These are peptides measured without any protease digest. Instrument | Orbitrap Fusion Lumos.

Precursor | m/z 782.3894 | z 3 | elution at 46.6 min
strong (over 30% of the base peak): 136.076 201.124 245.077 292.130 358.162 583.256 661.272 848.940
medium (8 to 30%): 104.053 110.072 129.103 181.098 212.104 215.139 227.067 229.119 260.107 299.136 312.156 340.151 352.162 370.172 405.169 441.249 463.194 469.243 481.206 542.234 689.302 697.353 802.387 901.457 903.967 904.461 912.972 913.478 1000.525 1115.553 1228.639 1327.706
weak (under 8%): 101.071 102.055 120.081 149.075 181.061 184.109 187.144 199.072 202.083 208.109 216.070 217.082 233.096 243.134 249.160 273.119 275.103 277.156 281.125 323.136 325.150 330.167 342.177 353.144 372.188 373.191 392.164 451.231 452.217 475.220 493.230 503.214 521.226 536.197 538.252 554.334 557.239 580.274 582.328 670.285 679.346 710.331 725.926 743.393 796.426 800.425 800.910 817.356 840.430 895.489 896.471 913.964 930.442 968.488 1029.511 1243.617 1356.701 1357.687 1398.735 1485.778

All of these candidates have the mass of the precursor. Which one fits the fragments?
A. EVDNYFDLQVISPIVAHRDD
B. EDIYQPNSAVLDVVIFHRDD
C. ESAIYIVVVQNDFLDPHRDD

It is B, EDIYQPNSAVLDVVIFHRDD. Matched b and y ions by option: 3 for A, 18 for B and 4 for C.

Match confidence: near certain
Ion assignments: 101.071 (imm. Q) | 102.055 (a1) | 110.072 (imm. H) | 120.081 (imm. F) | 136.076 (imm. Y) | 184.109 (PN-28 internal) | 201.124 (DI-28 internal) | 202.083 (NS internal) | 212.104 (PN internal) | 217.082 (a2) | 227.067 (b2-18) | 229.119 (DI internal) | 245.077 (b2) | 249.160 (IY-28 internal) | 273.119 (NSA internal) | 277.156 (IY internal) | 281.125 (PNS-18 internal) | 292.130 (YQ internal) | 299.136 (PNS internal) | 330.167 (a3) | 340.151 (b3-18) | 358.162 (b3) | 370.172 (PNSA internal) | 372.188 (NSAV internal) | 405.169 (y3) | 451.231 (y7^2+) | 469.243 (PNSAV internal) | 493.230 (a4) | 503.214 (b4-18) | 521.226 (b4) | 542.234 (y4) | 582.328 (PNSAVL internal) | 689.302 (y5) | 743.393 (y13^2+) | 802.387 (y6) | 840.430 (y15-17^2+) | 848.940 (y15^2+) | 901.457 (y7) | 903.967 (y16-18^2+) | 904.461 (y16-17^2+) | 912.972 (y16^2+) | 913.478 (y16^2+ M+1) | 1000.525 (y8) | 1115.553 (y9) | 1228.639 (y10) | 1327.706 (y11) | 1398.735 (y12) | 1485.778 (y13)